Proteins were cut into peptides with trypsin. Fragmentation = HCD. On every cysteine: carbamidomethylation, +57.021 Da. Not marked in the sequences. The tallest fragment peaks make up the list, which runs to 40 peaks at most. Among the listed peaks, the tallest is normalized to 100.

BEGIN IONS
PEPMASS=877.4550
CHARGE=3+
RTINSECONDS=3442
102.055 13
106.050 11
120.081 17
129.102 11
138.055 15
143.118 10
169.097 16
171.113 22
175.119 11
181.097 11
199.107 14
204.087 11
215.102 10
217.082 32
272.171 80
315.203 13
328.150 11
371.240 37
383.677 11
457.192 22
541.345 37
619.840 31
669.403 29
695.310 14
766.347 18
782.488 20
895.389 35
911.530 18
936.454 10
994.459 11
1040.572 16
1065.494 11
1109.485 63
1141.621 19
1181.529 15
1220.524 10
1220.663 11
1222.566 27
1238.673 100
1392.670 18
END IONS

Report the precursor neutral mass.
The value is 2629.343 Da, the product of (m/z − 1.00728) and 3.

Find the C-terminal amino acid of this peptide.
R, that is, arginine.

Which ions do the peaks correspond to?
y1 175.119
y2 272.171
y3 371.240
y5 541.345
y6 669.403
y7 782.488
y8 911.530
y9 1040.572
y10 1141.621
y11 1238.673
y11++ 619.840
b2 171.113
b10 936.454
b11 1065.494
b14 1392.670
y11-H2O 1220.663
a2 143.118
internal PT-H2O 181.097
internal PT 199.107
internal VD 215.102
internal PTE 328.150
internal PTEE 457.192
immonium E 102.055

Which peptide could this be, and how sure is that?
1) AVPPNNSNAAEVDLPTEELQGLVPR | confident, 99%

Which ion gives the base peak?
The peak at m/z 1238.673 comes from y11, that is, the last 11 residues (PTEELQGLVPR), charge 1+.

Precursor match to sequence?
The m/z calculates to 877.4522, so the error is +3.2 ppm.

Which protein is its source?
Coagulation factor XIII A chain (F13a1, Q8BH61), residues 14 to 38.

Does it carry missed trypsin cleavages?
None.